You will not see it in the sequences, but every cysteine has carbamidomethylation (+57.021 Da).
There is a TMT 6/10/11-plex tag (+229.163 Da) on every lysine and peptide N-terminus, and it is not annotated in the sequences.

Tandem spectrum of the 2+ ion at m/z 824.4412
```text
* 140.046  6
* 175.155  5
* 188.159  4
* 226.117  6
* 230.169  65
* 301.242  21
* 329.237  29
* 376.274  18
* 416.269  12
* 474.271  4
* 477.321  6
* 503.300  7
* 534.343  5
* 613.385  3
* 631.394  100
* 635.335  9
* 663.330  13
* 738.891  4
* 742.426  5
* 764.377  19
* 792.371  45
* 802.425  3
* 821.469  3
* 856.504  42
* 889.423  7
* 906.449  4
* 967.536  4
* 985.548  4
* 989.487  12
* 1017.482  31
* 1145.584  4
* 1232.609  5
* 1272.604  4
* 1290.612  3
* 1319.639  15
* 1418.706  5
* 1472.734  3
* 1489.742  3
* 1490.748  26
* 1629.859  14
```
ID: VSSCEPQPGTK
Estimated probability: 0.99
Other contenders: none
PTMs: only the fixed ones | Theoretical neutral mass: 1646.8704 Da | Explained intensity: 85% | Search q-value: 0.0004 | Protein: Uncharacterized protein (NEMVEDRAFT_v1g243799, A7S9P5) | Protein positions: 137-147 | Protein's organism: Nematostella vectensis | Stretches of unproven order: none
Fragment ions: [(376.274, "y1"), (477.321, "y2"), (534.343, "y3"), (631.394, "y4"), (856.504, "y6"), (985.548, "y7"), (1145.584, "y8"), (1232.609, "y9"), (1319.639, "y10"), (329.237, "b1"), (416.269, "b2"), (503.300, "b3"), (663.330, "b4"), (792.371, "b5"), (889.423, "b6"), (1017.482, "b7"), (1272.604, "b10"), (613.385, "y4-H2O"), (742.426, "y5-NH3"), (967.536, "y7-H2O"), (301.242, "a1"), (635.335, "a4"), (764.377, "a5"), (989.487, "a7"), (226.117, "int(PQ)"), (230.169, "whole tag")]

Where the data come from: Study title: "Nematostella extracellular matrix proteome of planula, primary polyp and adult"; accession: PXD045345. Organism of origin: Nematostella vectensis. Sample conditions: material: decellularized mesoglea (extracellular matrix). The proteins had been digested by trypsin. The instrument in this experiment was Q Exactive.